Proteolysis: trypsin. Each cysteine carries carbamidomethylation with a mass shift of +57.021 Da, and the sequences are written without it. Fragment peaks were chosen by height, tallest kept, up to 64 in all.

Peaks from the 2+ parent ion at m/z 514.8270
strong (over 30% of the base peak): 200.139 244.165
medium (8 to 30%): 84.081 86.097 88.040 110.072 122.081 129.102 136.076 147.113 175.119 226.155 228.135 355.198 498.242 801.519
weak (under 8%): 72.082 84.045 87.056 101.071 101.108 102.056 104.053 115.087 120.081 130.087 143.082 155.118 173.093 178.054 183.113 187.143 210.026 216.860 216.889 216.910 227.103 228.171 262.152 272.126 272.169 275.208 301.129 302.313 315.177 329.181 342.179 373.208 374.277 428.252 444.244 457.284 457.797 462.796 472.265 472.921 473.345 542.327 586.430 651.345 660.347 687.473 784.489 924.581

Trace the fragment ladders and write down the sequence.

Precursor neutral mass is 1027.639 Da (m/z 514.8270, charge state 2+).

y fragments, read from the C-terminus, starting with one water and one proton (19.018):
y1 147.113: +128.095 = K
y2 275.208: +128.095 = K
y3 374.277: +99.069 = V
y4 473.345: +99.068 = V
y5 586.430: +113.085 = L/I
y6 687.473: +101.043 = T
y7 801.519: +114.046 = N
Between the last y ion and the whole peptide (MH+): 227.13 = a gap, perhaps A + R, or L/I + N, or Q + V

b-ion ladder, read starting at the N-terminus, from a single proton (1.007):
b2 228.135: +227.128 = a gap, perhaps A + R, or L/I + N, or Q + V
b3 342.179: +114.044 = N

Putting the steps together: <gap 227.128>NTLVVKK. This is not a full sequence. Leu and Ile weigh the same, so both are written L.

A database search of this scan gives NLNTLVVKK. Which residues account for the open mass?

NL accounts for the 227.128 gap (calc. 227.127).
Calculated mass 1027.639 Da; observed 1027.639 Da.

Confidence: 99%
Fragment ions: immonium V = 72.082; immonium K-17 = 84.081; immonium L/I = 86.097; a_1 = 87.056; immonium K = 101.108; y_1-18 = 129.102; y_1-17 = 130.087; y_1 = 147.113; a_2 = 200.139; b_2 = 228.135; y_2 = 275.208; internal LNT = 329.181; b_3 = 342.179; y_3 = 374.277; internal NTLV = 428.252; y_4 = 473.345; y_5 = 586.430; y_6 = 687.473; y_7-17 = 784.489; y_7 = 801.519